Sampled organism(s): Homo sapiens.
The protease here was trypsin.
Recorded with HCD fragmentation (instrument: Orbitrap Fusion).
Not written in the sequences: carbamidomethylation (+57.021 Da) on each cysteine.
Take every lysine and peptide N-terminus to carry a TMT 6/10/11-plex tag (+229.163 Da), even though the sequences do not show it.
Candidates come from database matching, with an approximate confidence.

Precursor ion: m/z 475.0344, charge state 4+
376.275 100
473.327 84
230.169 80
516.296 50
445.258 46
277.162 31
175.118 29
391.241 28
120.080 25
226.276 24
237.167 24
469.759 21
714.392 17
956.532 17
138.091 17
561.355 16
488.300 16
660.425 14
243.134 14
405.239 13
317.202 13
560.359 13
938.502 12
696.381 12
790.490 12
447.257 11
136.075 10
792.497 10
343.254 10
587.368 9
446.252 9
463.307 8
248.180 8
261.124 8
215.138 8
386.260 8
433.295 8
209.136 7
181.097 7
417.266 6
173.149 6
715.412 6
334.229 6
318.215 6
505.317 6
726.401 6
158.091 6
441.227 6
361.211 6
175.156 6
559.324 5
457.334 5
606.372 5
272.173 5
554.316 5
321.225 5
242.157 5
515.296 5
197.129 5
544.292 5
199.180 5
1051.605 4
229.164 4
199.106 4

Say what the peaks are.
181.10 internal PT-H2O | 197.13 internal TL-H2O | 199.11 internal PT | 215.14 internal TL | 230.17 whole tag | 237.17 y2 2+ | 243.13 internal LE | 317.20 b1 | 376.28 y1 | 417.27 a2 | 445.26 b2 | 473.33 y2 | 488.30 a3 | 516.30 b3 | 554.32 internal PTLEL | 587.37 y3 | 696.38 b5-H2O | 714.39 b5 | 938.50 b7-H2O | 956.53 b7 | 1051.61 b8-H2O

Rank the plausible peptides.
SQAPTLELLQNPK
Confidence: 99%

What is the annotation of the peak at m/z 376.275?
The peak at m/z 376.275 is assigned to y1, which represents the last residue (K), charge 1+.